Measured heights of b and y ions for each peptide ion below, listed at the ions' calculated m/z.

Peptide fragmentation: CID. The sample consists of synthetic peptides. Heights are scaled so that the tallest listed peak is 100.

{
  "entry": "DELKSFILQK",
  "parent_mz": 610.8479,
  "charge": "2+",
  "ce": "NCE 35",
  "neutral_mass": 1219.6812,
  "masses": [245.077, 275.171, 358.161, 388.255, 417.224, 432.271, 473.766, 486.256, 488.813, 501.340, 537.795, 553.334, 573.288, 648.408, 720.356, 735.440, 833.440, 863.535, 946.524, 976.619, 1074.583],
  "heights": [24, 6, 9, 15, 3, 10, 3, 6, 85, 10, 7, 41, 12, 18, 6, 100, 17, 37, 14, 13, 11],
  "label": ["b2", "y2", "b3", "y3", "b7++", "y7++", "b8++", "b4", "y8++", "y4", "b9++", "y9++", "b5", "y5", "b6", "y6", "b7", "y7", "b8", "y8", "b9"]
}

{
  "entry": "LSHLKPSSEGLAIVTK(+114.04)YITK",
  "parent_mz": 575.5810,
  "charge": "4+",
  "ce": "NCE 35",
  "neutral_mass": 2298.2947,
  "masses": [201.123, 226.137, 248.160, 262.658, 284.164, 327.178, 338.182, 338.711, 361.245, 382.227, 383.727, 383.880, 407.559, 425.743, 434.250, 445.254, 451.266, 478.277, 483.785, 490.264, 511.959, 512.959, 518.775, 524.308, 540.327, 541.970, 579.361, 592.672, 610.835, 617.019, 632.387, 647.026, 654.714, 660.898, 667.377, 676.414, 684.721, 700.400, 716.912, 718.404, 725.419, 729.411, 763.446, 766.446, 767.435, 768.935, 812.451, 850.478, 860.978, 867.493, 888.504, 966.562, 970.036, 1220.663],
  "heights": [3, 1, 13, 1, 1, 1, 4, 2, 9, 1, 5, 2, 3, 2, 28, 4, 8, 5, 39, 9, 11, 3, 6, 29, 8, 7, 2, 7, 100, 8, 3, 4, 8, 8, 84, 3, 14, 23, 57, 17, 2, 8, 6, 26, 24, 8, 3, 3, 4, 50, 2, 14, 8, 2],
  "label": ["b2", "b4++", "y2", "y4++", "b8+++", "b9+++", "b3", "b6++", "y3", "b7++", "y5++", "b11+++", "b12+++", "b8++", "y6++", "b13+++", "b4", "b14+++", "y7++", "b9++", "b15+++", "y13+++", "b10++", "y4", "y8++", "y14+++", "b5", "b16+++", "b12++", "y16+++", "y10++", "b17+++", "y17+++", "y11++", "b13++", "b6", "b18+++", "y18+++", "b14++", "b19+++", "y12++", "y19+++", "b7", "y5", "b15++", "y13++", "y14++", "b8", "y15++", "y6", "b16++", "y7", "b17++", "b12"]
}

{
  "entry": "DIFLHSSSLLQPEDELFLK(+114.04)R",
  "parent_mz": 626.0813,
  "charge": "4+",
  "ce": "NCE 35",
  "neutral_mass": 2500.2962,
  "masses": [229.118, 339.208, 376.187, 400.701, 417.257, 420.891, 444.217, 463.577, 489.271, 500.759, 501.272, 517.785, 530.341, 538.966, 557.301, 567.977, 582.306, 596.988, 630.833, 669.856, 671.685, 677.409, 694.862, 709.380, 713.362, 734.378, 751.404, 758.402, 776.402, 790.493, 791.891, 796.097, 800.394, 807.946, 851.462, 856.412, 887.426, 919.536, 1000.510, 1007.024, 1034.563, 1113.594],
  "heights": [4, 2, 2, 9, 4, 6, 2, 2, 2, 5, 10, 1, 7, 6, 16, 3, 4, 3, 5, 2, 3, 9, 13, 7, 3, 3, 16, 100, 2, 4, 2, 2, 3, 3, 3, 2, 3, 2, 8, 1, 3, 2],
  "label": ["b2", "y4++", "b3", "b7++", "y2", "y9+++", "b8++", "y10+++", "b4", "b9++", "y11+++", "y7++", "y3", "y12+++", "b10++", "y13+++", "y8++", "y14+++", "y9++", "b12++", "y16+++", "y4", "y10++", "y17+++", "b6", "b13++", "y11++", "y18+++", "b19+++", "y5", "b14++", "y19+++", "b7", "y12++", "y13++", "b15++", "b8", "y6", "b9", "y16++", "y7", "b10"]
}

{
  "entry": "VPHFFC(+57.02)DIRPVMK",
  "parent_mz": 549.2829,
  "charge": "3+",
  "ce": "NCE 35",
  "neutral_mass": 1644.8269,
  "masses": [372.233, 583.296, 656.831, 725.360, 750.368, 773.887, 903.382],
  "heights": [100, 5, 18, 31, 13, 5, 21],
  "label": ["y6++", "y9++", "y10++", "y11++", "b12++", "y12++", "b7"]
}

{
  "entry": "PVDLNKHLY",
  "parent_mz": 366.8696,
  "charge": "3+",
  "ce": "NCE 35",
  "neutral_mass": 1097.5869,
  "masses": [182.081, 197.128, 280.663, 295.165, 312.155, 337.685, 394.227, 402.722, 425.239, 432.224, 451.740, 459.264, 501.274, 539.282, 560.319, 667.377, 674.362, 787.446],
  "heights": [42, 14, 2, 22, 34, 4, 100, 29, 7, 5, 38, 54, 40, 2, 6, 5, 3, 2],
  "label": ["y1", "b2", "y4++", "y2", "b3", "y5++", "y6++", "b7++", "b4", "y3", "y7++", "b8++", "y8++", "b5", "y4", "b6", "y5", "y6"]
}

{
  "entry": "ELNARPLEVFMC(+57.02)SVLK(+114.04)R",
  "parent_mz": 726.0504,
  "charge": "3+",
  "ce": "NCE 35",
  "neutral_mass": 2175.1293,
  "masses": [243.134, 315.208, 341.188, 357.177, 358.724, 397.730, 417.257, 428.214, 438.740, 462.251, 504.260, 511.785, 530.341, 577.794, 584.315, 585.319, 627.328, 629.409, 650.840, 681.368, 691.850, 716.441, 730.855, 748.392, 774.371, 794.452, 796.918, 823.905, 874.969, 876.472, 880.447, 910.487, 923.495, 967.509, 1001.516, 1007.513, 1022.563, 1024.051, 1154.581, 1169.631, 1253.649, 1300.672],
  "heights": [9, 3, 4, 8, 5, 3, 23, 4, 6, 9, 19, 31, 53, 21, 16, 43, 13, 32, 23, 28, 17, 100, 4, 7, 10, 11, 8, 12, 17, 63, 14, 11, 20, 27, 18, 27, 33, 16, 8, 15, 1, 9],
  "label": ["b2", "y4++", "b6++", "b3", "y5++", "b7++", "y2", "b4", "y6++", "b8++", "y7++", "b9++", "y3", "y8++", "b5", "b10++", "y9++", "y4", "b11++", "b6", "y10++", "y5", "b12++", "y11++", "b13++", "b7", "y12++", "b14++", "y13++", "y6", "b15++", "y14++", "b8", "y15++", "b16++", "y7", "b9", "y16++", "y8", "b10", "y9", "b11"]
}

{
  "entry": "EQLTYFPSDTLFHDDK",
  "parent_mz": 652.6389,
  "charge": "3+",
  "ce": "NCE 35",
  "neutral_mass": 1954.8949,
  "masses": [258.108, 262.140, 371.193, 377.167, 438.217, 495.730, 514.226, 539.246, 587.772, 635.304, 661.294, 742.838, 774.378, 790.375, 793.362, 847.888, 849.904, 875.426, 879.425, 905.402, 913.933, 966.457, 990.453, 1077.485, 1174.537],
  "heights": [2, 4, 2, 2, 2, 4, 3, 4, 59, 11, 93, 100, 2, 2, 71, 3, 46, 3, 1, 3, 2, 1, 2, 3, 2],
  "label": ["b2", "y2", "b3", "y3", "y7++", "y8++", "y4", "y9++", "y10++", "b5", "y5", "y12++", "y6", "b13++", "y13++", "b14++", "y14++", "y7", "b7", "b15++", "y15++", "b8", "y8", "y9", "y10"]
}

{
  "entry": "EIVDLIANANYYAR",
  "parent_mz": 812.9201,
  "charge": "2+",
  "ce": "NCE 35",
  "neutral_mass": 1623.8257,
  "masses": [243.134, 246.156, 342.202, 409.219, 457.229, 471.725, 528.267, 570.313, 572.283, 584.809, 642.323, 683.397, 686.326, 691.857, 748.399, 754.435, 757.363, 868.477, 871.406, 939.515, 942.443, 1053.557, 1055.527, 1168.611, 1216.621, 1283.638, 1379.684, 1382.706, 1450.721],
  "heights": [1, 3, 3, 20, 6, 6, 1, 20, 17, 6, 3, 33, 30, 4, 3, 27, 24, 6, 63, 13, 100, 6, 38, 5, 16, 8, 5, 2, 4],
  "label": ["b2", "y2", "b3", "y3", "b4", "y8++", "y9++", "b5", "y4", "y10++", "y11++", "b6", "y5", "y12++", "y13++", "b7", "y6", "b8", "y7", "b9", "y8", "b10", "y9", "y10", "b11", "y11", "b12", "y12", "b13"]
}